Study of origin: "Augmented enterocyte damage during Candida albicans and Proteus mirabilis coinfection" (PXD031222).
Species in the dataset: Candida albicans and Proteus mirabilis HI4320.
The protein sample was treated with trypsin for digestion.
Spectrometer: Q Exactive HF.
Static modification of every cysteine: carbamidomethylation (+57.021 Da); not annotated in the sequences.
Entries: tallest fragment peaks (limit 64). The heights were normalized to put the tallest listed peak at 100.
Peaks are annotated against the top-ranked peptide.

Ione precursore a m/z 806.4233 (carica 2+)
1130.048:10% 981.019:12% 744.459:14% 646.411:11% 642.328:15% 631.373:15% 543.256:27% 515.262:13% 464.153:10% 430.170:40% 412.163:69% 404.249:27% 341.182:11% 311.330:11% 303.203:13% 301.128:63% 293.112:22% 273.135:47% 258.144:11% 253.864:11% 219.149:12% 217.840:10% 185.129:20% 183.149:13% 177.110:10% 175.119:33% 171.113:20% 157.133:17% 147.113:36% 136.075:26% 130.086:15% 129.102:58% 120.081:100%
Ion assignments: 120.08 [immonium F] | 129.10 [y1-H2O] | 130.09 [y1-NH3] | 147.11 [y1] | 157.13 [a2] | 185.13 [b2] | 258.14 [VTG internal] | 303.20 [y3] | 404.25 [y4] | 631.37 [y6] | 744.46 [y7]
Rank 1: IAFSSM[Oxidation]NTIQVTGVK
Match confidence: 90%
Mods: oxidation on M6; Molecular formula: C70H118N18O23S; Share of listed intensity explained: 40%; Backbone bonds with an ion: 6 of 14; From protein: DNA-damage-inducible protein (PMI1958, B4F0H6); Location: 40-54; Measured neutral mass: 1610.832 Da